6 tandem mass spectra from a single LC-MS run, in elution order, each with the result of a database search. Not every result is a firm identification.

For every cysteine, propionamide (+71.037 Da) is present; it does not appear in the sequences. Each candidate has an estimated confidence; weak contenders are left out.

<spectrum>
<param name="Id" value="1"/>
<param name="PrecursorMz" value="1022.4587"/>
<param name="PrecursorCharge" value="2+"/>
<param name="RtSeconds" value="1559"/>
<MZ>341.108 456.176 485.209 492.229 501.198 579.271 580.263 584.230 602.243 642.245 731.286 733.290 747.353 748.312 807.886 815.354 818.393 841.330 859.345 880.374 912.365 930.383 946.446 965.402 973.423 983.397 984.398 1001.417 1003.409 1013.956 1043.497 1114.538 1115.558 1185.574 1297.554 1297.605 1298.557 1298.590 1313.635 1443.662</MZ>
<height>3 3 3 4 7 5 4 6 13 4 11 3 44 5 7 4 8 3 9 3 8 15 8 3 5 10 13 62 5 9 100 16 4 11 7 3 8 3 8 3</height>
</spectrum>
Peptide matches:
1. GEGDAATEQAAPQAPASSEEK	near certain
Modifications: none
Chemical formula: C82H130N24O37
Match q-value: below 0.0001
From protein: Neuromodulin (GAP43, P17677)
Protein positions: 114-134
Measured neutral mass: 2042.903 Da
Peak assignments: 1043.50: y10, 1001.42: b11, 747.35: y7, 1114.54: y11, 930.38: b10, 984.40: b11-NH3, 602.24: b7, 731.29: b8, 1185.57: y12, 983.40: b11-H2O, 1013.96: parent-NH3 2+, 859.35: b9, 1313.64: y13, 912.37: b10-H2O, 1298.56: b14 13C, 818.39: y8, 946.45: y9, 501.20: b6, 1297.55: b14, 807.89: y16 2+, 584.23: b7-H2O, 579.27: y5, 973.42: a11, 492.23: y4, 841.33: b9-H2O, 341.11: b4-H2O

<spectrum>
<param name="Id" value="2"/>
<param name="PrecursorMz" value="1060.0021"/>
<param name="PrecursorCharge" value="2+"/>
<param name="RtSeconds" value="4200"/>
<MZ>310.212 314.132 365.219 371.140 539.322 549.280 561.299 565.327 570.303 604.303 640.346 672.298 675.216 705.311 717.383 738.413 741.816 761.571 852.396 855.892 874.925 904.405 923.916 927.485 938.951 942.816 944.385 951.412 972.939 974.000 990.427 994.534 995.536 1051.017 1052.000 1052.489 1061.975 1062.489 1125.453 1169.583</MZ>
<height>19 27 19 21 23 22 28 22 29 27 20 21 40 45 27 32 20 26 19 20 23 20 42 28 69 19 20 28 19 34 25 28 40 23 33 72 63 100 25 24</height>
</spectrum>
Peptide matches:
1. GWGPHCEICPFQGTVAFK	toss-up
Measured neutral mass: 2117.990 Da
Peak assignments: 951.41: b8, 994.53: y9, 1125.45: b9, 565.33: y5, 904.41: b16-H2O 2+, 365.22: y3, 852.40: y14-H2O 2+

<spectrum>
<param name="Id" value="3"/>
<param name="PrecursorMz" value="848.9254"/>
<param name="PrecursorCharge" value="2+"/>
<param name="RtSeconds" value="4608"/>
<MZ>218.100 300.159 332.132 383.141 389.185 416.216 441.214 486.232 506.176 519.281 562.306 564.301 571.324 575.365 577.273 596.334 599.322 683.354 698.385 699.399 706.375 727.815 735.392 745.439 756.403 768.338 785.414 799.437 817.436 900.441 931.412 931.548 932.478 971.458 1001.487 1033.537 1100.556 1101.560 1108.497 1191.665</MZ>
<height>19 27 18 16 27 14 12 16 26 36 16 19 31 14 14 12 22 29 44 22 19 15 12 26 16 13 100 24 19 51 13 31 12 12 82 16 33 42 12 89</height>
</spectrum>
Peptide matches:
1. EMACPYSVLISGDIK	very likely
Modifications: only the fixed ones
Chemical formula: C74H121N17O24S2
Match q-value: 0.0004
From protein: Protein FAM98B (FAM98B, Q52LJ0)
Protein positions: 90-104
Measured neutral mass: 1695.836 Da
Peak assignments: 1191.67: y11, 519.28: y5, 931.55: y9, 683.35: y12 2+, 745.44: y7, 506.18: b4, 332.13: b3, 596.33: y11 2+

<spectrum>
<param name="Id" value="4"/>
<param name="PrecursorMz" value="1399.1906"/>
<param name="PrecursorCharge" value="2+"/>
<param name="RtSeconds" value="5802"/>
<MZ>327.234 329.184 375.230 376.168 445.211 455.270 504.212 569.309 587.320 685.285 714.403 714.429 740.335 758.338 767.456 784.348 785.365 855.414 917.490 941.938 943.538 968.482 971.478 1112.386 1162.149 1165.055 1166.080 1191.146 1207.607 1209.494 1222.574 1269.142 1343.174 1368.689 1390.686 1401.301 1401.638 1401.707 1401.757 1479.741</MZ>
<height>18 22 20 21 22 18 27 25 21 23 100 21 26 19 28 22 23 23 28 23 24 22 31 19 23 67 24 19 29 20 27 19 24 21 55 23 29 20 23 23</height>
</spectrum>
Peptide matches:
1. LAGINPCTETFTGTLQYMAPEIIDK	toss-up
Measured neutral mass: 2796.367 Da
Peak assignments: 714.40: y6, 1165.06: y20 2+, 1390.69: parent-NH3 2+, 1207.61: y10, 855.41: y15-NH3 2+, 375.23: y3

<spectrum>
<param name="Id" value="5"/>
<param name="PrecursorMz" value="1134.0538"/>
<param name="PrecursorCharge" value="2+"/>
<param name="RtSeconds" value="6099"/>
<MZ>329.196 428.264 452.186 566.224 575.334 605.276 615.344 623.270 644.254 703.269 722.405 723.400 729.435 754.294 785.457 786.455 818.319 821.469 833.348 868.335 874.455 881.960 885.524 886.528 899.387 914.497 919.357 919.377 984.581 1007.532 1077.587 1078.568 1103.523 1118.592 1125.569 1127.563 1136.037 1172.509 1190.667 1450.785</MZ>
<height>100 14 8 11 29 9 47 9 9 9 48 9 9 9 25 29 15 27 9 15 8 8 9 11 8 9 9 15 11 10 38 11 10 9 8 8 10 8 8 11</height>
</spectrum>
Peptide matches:
1. YDAFCFTSALAGQVFFVPGR	very likely
Modifications: only the fixed ones
Chemical formula: C107H151N25O28S
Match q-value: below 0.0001
From protein: Hyaluronan and proteoglycan link protein 2 (HAPLN2, Q9GZV7)
Protein positions: 236-255
Measured neutral mass: 2266.093 Da
Peak assignments: 329.20: y3, 722.41: y6, 1077.59: y10, 575.33: y5, 821.47: y7, 818.32: b6, 428.26: y4, 919.36: b7, 1172.51: b10-H2O, 1190.67: y11

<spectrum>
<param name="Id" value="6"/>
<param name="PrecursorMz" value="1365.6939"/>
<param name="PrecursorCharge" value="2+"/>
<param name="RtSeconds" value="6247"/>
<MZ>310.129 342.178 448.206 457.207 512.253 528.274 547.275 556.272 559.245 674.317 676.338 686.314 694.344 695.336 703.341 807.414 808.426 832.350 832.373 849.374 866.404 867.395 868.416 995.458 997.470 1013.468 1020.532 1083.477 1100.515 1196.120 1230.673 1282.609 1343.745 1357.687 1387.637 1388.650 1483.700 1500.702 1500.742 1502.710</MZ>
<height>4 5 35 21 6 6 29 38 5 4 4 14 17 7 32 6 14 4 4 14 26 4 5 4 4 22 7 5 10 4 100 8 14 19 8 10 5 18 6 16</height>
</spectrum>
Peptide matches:
1. NNIDVFYFSCLIPLNVLFVEDGK	near certain
Modifications: only the fixed ones
Chemical formula: C128H192N28O36S
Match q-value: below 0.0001
From protein: AP-2 complex subunit beta (AP2B1, P63010)
Protein positions: 809-831
Measured neutral mass: 2729.373 Da
Peak assignments: 1230.67: y11, 556.27: b5, 448.21: y4, 703.34: b6, 547.28: y5, 866.40: b7, 1013.47: b8, 457.21: b4, 1500.70: b12, 694.34: y6, 686.31: b6-NH3, 849.37: b7-NH3, 1343.75: y12, 1388.65: b11 13C, 1100.52: b9, 1387.64: b11, 1020.53: y9, 528.27: a5, 807.41: y7, 342.18: b3, 1083.48: b9-NH3, 1483.70: b12-NH3, 995.46: b8-H2O, 676.34: y6-H2O

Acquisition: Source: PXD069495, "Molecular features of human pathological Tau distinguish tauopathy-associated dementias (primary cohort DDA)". The specimen is from Homo sapiens. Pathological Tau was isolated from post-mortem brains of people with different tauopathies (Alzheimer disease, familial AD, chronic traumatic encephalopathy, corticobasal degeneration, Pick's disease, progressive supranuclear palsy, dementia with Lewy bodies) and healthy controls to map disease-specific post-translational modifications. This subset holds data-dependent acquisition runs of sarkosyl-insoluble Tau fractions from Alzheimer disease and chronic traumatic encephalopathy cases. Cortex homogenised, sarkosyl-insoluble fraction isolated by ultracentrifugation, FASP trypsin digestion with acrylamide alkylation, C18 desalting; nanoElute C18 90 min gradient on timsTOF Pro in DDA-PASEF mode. Conditions of this sample: material: cerebral cortex; clinical group: Alzheimer disease; extract: sarkosyl-insoluble fraction. The peptides come from proteins digested with trypsin. Recorded on timsTOF Pro.